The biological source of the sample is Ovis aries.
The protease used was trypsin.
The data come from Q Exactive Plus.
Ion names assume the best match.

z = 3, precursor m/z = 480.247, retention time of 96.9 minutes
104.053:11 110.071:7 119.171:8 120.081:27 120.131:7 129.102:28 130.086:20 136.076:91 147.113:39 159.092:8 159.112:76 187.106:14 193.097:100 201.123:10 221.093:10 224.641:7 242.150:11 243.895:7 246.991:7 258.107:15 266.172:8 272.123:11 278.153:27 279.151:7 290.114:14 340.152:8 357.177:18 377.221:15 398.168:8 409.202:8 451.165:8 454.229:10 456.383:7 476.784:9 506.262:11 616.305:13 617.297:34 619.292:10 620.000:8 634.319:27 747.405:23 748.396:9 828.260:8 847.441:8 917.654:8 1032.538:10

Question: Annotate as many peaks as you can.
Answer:
147.113	y1
278.153	y2
377.221	y3
506.262	y4
634.319	y5
747.405	y6
1032.538	y9
221.093	b2
129.102	y1-18
130.086	y1-17
616.305	y5-18
617.297	y5-17
290.114	b3-18
193.097	a2
159.112	int(SV-28)
187.106	int(SV)
242.150	int(LQ)
258.107	int(QE)
272.123	int(VGD)
357.177	int(QEV)
104.053	immonium M
136.076	immonium Y

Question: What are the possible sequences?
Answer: GYSVGDLLQEVMK
Match confidence: secure

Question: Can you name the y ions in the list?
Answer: y1, y2, y3, y4, y5, y6 and y9.

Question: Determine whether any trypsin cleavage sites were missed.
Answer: Missed cleavages: none.